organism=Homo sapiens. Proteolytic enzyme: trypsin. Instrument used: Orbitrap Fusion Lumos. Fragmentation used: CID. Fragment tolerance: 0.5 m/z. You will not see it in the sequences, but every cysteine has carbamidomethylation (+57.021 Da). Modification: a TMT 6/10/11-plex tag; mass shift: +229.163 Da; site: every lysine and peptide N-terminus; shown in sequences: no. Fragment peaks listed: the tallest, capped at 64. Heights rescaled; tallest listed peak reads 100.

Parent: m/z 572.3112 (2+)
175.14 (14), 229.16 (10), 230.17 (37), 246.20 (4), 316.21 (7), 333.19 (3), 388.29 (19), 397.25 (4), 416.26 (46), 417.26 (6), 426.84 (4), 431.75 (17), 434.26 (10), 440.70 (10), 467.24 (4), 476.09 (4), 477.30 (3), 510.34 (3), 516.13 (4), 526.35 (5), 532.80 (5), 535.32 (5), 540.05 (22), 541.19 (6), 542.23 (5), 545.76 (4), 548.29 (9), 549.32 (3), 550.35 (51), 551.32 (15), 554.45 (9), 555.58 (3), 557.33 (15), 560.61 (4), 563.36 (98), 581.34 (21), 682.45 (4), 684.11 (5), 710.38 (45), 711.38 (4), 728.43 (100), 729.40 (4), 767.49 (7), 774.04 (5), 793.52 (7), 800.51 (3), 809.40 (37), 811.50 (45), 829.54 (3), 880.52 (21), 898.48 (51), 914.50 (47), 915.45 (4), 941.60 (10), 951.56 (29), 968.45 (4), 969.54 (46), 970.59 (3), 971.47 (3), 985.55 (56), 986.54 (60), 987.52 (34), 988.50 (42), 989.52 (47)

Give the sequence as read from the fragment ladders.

Given a precursor m/z of 572.3112 and a charge of 2+, the neutral mass equals 1142.608 Da.

y series, reading in from the C-terminus, initial value water plus a proton (19.018):
y1 175.14: +156.12 = R
y2 246.20: +71.06 = A
y3 333.19: +86.99 = S
y4 434.26: +101.07 = T
y5 581.34: +147.08 = F
y6 728.43: +147.09 = F
What remains between the final y ion and the whole peptide (MH+)? 415.19 = W with the terminal +229.16

The b series is read from the N-terminus and starts from a proton (1.007):
b1 416.26: +415.25 = W with the terminal +229.16
b3 710.38: +294.12 = possibly F + F, or F + M(+15.99), or M + Y, or M(+15.99) + M(+15.99)
b4 811.50: +101.12 = T
b5 898.48: +86.98 = S
b6 969.54: +71.06 = A
What is left from the last b ion to MH+ less water: 156.06 = R

The matched sequence, WFFTSAR, has a theoretical mass of 1142.608 Da.

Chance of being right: 0.99
Annotation: y1 = 175.14; y2 = 246.20; y3 = 333.19; y4 = 434.26; y5 = 581.34; y6 = 728.43; b1 = 416.26; b3 = 710.38; b4 = 811.50; b5 = 898.48; b6 = 969.54; y2-NH3 = 229.16; y3-NH3 = 316.21; b4-H2O = 793.52; b5-H2O = 880.52; b6-H2O = 951.56; a1 = 388.29; a2 = 535.32; a3 = 682.45; a6 = 941.60; y6 M+1 = 729.40; b6 M+1 = 970.59